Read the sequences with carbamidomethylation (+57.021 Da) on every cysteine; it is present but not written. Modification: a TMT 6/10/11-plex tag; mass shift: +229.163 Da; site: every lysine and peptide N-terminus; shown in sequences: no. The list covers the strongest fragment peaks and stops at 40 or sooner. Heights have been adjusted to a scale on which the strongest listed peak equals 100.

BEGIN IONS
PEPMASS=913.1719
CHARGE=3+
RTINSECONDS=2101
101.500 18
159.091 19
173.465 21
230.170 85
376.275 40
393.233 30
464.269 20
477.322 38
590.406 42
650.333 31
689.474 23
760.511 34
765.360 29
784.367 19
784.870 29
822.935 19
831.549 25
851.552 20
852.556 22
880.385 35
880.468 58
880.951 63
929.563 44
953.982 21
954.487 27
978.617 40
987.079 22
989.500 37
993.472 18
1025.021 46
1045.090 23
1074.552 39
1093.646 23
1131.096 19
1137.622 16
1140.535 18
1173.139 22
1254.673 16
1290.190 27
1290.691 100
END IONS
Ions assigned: y1 +K 376.275, y2 +T 477.322, y3 +I 590.406, y4 +V 689.474, y5 +A 760.511, y6 +A 831.549, y7 +F 978.617, y8 +D 1093.646, y12++ 929.563, y13++ +D 987.079, y16++ +ADN[+0.9840] 1137.622, y17++ +A 1173.139, b1 +Y 393.233, b2 +A 464.269, b4 +AD 650.333, b5 +N[+0.9840] 765.360, b6 +D 880.385, b7 +L 993.472, b8 +F 1140.535, b10++ +FK 822.935, b12++ +DF 953.982, b13++ +A 989.500, b14++ +A 1025.021, b15++ +V 1074.552, b16++ +I 1131.096, cleaved tag 230.170, b12++ M+1 954.487
Putative peptide: YAADN[+0.9840]DLFFKDFAAVITK, probability 99%
Molecular formula: C121[13C]12H200N23[15N]3O35
Mass error: -1.6 ppm
Share of listed intensity explained: 66%
Backbone bonds with an ion: 15 of 17
From protein: Peroxidase (CTHT_0054130, G0SBM7)
Residues: 316-333
Organism: Chaetomium thermophilum
Observed mass: 2736.494 Da
Order taken from the database: A3-D4, F9-K10

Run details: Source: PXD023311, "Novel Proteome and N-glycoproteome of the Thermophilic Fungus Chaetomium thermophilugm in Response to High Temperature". The biological material was derived from Thermochaetoides thermophila. Recorded for this sample: strain: CGMCC 3.17990; material: mycelium; medium: CCM medium; time: 3 days growth; temperature: 30, 50 and 55 °C mixed in one TMT set; fraction: 7. Digestion was done with trypsin. The mass spectrometer used was Q Exactive Plus, with HCD as the fragmentation method.